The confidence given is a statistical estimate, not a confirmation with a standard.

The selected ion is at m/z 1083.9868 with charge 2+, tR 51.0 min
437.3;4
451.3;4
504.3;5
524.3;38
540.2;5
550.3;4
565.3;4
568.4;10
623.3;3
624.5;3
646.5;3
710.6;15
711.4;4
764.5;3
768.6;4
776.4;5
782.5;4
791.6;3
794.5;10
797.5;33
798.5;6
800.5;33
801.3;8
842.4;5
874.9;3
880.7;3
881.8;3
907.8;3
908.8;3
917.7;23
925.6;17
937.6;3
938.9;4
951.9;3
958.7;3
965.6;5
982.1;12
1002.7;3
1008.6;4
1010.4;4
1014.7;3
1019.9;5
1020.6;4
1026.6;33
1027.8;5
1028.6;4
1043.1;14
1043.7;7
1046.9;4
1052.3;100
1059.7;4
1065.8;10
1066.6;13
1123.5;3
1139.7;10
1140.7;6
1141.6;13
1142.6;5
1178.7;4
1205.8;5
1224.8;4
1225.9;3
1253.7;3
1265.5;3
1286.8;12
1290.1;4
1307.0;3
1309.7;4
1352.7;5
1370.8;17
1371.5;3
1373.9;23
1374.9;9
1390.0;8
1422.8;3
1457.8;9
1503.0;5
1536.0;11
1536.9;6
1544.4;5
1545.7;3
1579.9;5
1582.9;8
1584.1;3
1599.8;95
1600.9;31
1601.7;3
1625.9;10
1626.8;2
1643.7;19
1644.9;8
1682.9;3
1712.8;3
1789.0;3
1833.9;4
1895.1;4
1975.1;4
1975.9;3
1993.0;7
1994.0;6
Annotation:
y3	437.3
y4	524.3
y5	623.3
y6	710.6
y7	797.5
y8	925.6
y9	1026.6
y10	1139.7
y11	1286.8
y12	1373.9
y13	1503.0
y14	1599.8
y14 2+	800.5
y16	1833.9
y16 2+	917.7
y17 2+	982.1
b5	568.4
b7	794.5
b10	1141.6
b12	1370.8
b13	1457.8
b15	1643.7
b18	1993.0
y9-H2O	1008.6
y14-NH3	1582.9
b5-H2O	550.3
b7-H2O	776.4
b9-H2O	1010.4
b10-H2O	1123.5
b11-H2O	1224.8
b12-H2O	1352.7
b15-H2O	1625.9
b16-H2O	1712.8
b18-H2O	1975.1
y6 isotope	711.4
y7 isotope	798.5
y10 isotope	1140.7
b10 isotope	1142.6
b11-H2O isotope	1225.9
y12 isotope	1374.9
y14-NH3 isotope	1584.1
y14 isotope	1600.9
b15 isotope	1644.9
b18 isotope	1994.0
Putative peptide: GFESM(ox)PESM(ox)ITQSSVSYVR
Match probability: 0.99
Modifications: oxidation on M5 and oxidation on M9; Formula: C91H143N23O34S2; Calculated monoisotopic mass: 2165.9609 Da; Bonds covered: 15 of 18; Measured neutral mass: 2165.959 Da; Stretches of unproven order: G1-F2, S4-M5, Y17-V18

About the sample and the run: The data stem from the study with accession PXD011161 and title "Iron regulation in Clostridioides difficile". Sample origin: Clostridioides difficile 050-P50-2011. Peptides were produced with trypsin as the protease. Measured on LTQ Orbitrap Elite (CID). Fragment masses are of low resolution, good to about 0.5 m/z.